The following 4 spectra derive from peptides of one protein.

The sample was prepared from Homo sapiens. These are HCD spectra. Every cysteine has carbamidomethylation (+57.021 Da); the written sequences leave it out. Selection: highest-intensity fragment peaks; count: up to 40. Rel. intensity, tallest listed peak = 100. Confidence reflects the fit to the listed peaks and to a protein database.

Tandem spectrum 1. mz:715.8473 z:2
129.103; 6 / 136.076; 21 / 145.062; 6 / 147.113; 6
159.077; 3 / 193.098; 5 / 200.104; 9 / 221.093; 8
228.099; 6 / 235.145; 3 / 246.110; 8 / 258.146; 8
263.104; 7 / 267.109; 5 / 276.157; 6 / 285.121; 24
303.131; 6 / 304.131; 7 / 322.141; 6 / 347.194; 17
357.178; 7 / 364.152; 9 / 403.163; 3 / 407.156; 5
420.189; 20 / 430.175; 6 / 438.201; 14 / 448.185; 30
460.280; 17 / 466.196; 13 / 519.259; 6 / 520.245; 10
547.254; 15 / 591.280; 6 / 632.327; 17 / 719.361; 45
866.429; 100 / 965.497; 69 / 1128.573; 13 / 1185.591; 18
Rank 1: SGTGYVFSGDLAEK
ID confidence: high
Next best: none
Fragment ions: 129.103 [y1-18], 136.076 [immonium Y], 145.062 [b2], 147.113 [y1], 159.077 [int(GT)], 193.098 [int(GY-28)], 221.093 [int(GY)], 228.099 [b3-18], 246.110 [b3], 258.146 [y2-18], 276.157 [y2], 285.121 [b4-18], 303.131 [b4], 304.131 [int(TGY-18)], 322.141 [int(TGY)], 347.194 [y3], 357.178 [int(GDLA)], 407.156 [int(FSGD)], 438.201 [a5], 448.185 [b5-18], 460.280 [y4], 466.196 [b5], 547.254 [b6-18], 632.327 [y6], 719.361 [y7], 866.429 [y8], 965.497 [y9], 1128.573 [y10], 1185.591 [y11]

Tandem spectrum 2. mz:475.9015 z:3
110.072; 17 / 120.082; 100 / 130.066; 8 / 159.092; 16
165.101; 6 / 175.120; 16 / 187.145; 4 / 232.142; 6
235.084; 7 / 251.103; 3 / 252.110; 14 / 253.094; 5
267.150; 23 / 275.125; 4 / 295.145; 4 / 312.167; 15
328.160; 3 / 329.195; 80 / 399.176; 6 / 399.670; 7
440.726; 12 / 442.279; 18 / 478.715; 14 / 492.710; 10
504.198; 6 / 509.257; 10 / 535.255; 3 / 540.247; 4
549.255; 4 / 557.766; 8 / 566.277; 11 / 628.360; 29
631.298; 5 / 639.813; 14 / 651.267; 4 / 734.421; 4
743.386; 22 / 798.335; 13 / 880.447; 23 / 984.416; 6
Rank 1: FFNHHDWLPGR
ID confidence: high
Next best: none
Fragment ions: 110.072 [immonium H], 120.082 [immonium F], 159.092 [immonium W], 165.101 [y3^2+], 175.120 [y1], 232.142 [y2], 252.110 [int(NH)], 253.094 [int(HD)], 267.150 [a2], 275.125 [int(HH)], 295.145 [b2], 312.167 [y3-17], 329.195 [y3], 399.176 [int(FNH)], 399.670 [b6^2+], 440.726 [y7^2+], 442.279 [y4], 492.710 [b7^2+], 504.198 [int(NHHD)], 509.257 [y8^2+], 540.247 [b8-18^2+], 549.255 [b8^2+], 557.766 [y9-17^2+], 566.277 [y9^2+], 628.360 [y5], 631.298 [y10-17^2+], 639.813 [y10^2+], 743.386 [y6], 798.335 [b6], 880.447 [y7], 984.416 [b7]

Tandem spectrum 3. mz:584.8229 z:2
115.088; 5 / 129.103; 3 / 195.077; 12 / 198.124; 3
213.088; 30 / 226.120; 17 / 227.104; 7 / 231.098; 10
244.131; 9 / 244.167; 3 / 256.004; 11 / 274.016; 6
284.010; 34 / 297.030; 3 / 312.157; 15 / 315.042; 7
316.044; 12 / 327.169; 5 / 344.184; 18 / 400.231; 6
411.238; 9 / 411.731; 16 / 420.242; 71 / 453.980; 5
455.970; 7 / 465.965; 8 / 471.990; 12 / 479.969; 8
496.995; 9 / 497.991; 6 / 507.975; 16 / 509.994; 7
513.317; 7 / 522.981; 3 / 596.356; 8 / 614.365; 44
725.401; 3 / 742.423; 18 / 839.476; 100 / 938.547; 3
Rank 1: ETVPQTLRPQ
ID confidence: high
Next best: none
Fragment ions: 213.088 [b2-18], 226.120 [y2-18], 227.104 [y2-17], 231.098 [b2], 244.131 [y2], 312.157 [b3-18], 327.169 [int(PQT)], 400.231 [y3], 411.238 [y7-18^2+], 411.731 [y7-17^2+], 420.242 [y7^2+], 513.317 [y4], 596.356 [y5-18], 614.365 [y5], 725.401 [y6-17], 742.423 [y6], 839.476 [y7], 938.547 [y8]

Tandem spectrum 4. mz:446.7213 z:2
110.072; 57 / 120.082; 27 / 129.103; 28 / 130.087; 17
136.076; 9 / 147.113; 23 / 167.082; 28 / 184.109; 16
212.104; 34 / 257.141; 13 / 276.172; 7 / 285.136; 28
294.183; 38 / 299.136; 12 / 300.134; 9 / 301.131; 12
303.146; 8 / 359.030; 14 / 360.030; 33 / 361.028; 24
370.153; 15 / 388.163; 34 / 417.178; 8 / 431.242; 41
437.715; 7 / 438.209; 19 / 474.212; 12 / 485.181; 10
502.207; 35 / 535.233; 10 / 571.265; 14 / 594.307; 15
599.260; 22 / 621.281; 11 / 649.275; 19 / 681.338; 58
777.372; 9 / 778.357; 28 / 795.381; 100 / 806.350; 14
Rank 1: PNSYHFK
ID confidence: high
Next best: none
Fragment ions: 110.072 [immonium H], 120.082 [immonium F], 129.103 [y1-18], 130.087 [y1-17], 136.076 [immonium Y], 147.113 [y1], 184.109 [a2], 212.104 [b2], 257.141 [int(HF-28)], 276.172 [y2-18], 285.136 [int(HF)], 294.183 [y2], 299.136 [b3], 300.134 [b5^2+], 301.131 [int(YH)], 370.153 [int(SYH-18)], 388.163 [int(SYH)], 431.242 [y3], 437.715 [precursor-18^2+], 438.209 [precursor-17^2+], 502.207 [int(NSYH)], 535.233 [int(SYHF)], 571.265 [a5], 594.307 [y4], 599.260 [b5], 681.338 [y5], 777.372 [y6-18], 778.357 [y6-17], 795.381 [y6]

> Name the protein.
Beta-1,3-galactosyltransferase 2 (B3GALT2, O43825).

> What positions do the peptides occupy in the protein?
FFNHHDWLPGR (42-52), ETVPQTLRPQ (85-94), PNSYHFK (131-137), SGTGYVFSGDLAEK (313-326).

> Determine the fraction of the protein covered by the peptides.
42 of 422 amino acid residues (10%).